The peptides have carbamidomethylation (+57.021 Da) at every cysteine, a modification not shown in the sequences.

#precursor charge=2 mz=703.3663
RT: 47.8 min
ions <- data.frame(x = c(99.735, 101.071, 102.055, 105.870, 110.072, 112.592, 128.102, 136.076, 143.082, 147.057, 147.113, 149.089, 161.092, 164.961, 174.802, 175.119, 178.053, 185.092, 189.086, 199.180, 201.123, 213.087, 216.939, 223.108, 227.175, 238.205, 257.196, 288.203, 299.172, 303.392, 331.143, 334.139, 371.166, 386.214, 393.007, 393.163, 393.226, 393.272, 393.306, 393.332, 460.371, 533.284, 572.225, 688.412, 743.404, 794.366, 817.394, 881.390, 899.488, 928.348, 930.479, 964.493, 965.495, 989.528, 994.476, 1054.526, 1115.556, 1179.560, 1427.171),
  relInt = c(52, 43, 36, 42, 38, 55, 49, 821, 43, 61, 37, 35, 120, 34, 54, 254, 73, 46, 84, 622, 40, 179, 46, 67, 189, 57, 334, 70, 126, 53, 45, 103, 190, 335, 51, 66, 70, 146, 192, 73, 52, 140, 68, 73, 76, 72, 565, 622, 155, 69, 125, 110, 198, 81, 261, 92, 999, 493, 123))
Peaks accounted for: 175.119 is y1 +R, 386.214 is y3 +PN, 533.284 is y4 +F, 794.366 is y6 +NM[Oxidation], 881.390 is y7 +S, 994.476 is y8 +I, 1179.560 is y10 +GQ, 227.175 is b2 +LI, 817.394 is y7-CH4SO, 930.479 is y8-CH4SO, 1115.556 is y10-CH4SO, 199.180 is a2, 299.172 is int. IGQ, 101.071 is Imm-Q
Candidate: LIGQISNM[Oxidation]FPNR [0.99]
PTMs: oxidation on M8
Calculated mass: 1404.7184 Da
Precursor mass error: -0.2 ppm
Bond coverage: 7 of 11
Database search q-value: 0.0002
From protein: HEAT repeat protein (G4LVD2)
Protein positions: 569-580
Protein's organism: Schistosoma mansoni
Order not shown by the fragments: G3-Q4, N7-M8, P10-N11

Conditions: organism=Schistosoma mansoni. Sample details: material: esophageal fragment of adult worm; time: adult, 45 days after mouse infection. Digestion enzyme: trypsin. The mass spectrometer was Q Exactive HF.